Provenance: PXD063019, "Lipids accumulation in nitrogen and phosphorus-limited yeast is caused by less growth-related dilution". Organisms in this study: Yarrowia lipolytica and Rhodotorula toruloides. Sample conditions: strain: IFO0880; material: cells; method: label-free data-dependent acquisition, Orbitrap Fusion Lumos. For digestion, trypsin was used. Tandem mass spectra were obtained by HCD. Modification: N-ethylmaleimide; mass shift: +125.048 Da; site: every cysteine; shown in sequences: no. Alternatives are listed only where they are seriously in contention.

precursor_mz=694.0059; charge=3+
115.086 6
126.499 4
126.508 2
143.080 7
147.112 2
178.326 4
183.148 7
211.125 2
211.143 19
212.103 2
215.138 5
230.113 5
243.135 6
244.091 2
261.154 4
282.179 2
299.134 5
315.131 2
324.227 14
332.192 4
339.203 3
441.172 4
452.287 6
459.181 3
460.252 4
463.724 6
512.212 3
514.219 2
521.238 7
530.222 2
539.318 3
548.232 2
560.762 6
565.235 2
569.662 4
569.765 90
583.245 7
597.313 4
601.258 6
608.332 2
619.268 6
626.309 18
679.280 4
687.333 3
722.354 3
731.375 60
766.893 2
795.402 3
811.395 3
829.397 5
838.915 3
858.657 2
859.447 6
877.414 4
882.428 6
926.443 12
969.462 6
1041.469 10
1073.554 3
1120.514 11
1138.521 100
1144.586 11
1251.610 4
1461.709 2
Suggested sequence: AASSSSGAPLLPN(+0.98)GSNAHGAAGGK (99%)
Modified residues: deamidation on N13
Elemental formula: C85H138N28O33
Monoisotopic mass: 2078.9981 Da
Matched intensity: 82%
Bonds covered: 16 of 23
Ion assignments: a2 = 115.086, b2 = 143.080, y1 = 147.112, internal PL-CO = 183.148, internal PL = 211.143, b3-H2O = 212.103, b3 = 230.113, y3 = 261.154, internal APL = 282.179, b4-H2O = 299.134, internal PLL = 324.227, y4 = 332.192, internal GAPL = 339.203, y6 = 460.252, y11++ = 463.724, y12++ = 521.238, b7-H2O = 530.222, b7 = 548.232, y13-H2O++ = 560.762, y13++ = 569.765, y7 = 597.313, b8-H2O = 601.258, b8 = 619.268, y14++ = 626.309, y16++ = 731.375, y17++ = 766.893, y18++ = 795.402, b10-H2O = 811.395, b10 = 829.397, y19++ = 838.915, y20++ = 882.428, y11 = 926.443, y22++ = 969.462, y12 = 1041.469, y13-H2O = 1120.514, y13 = 1138.521, y14 = 1251.610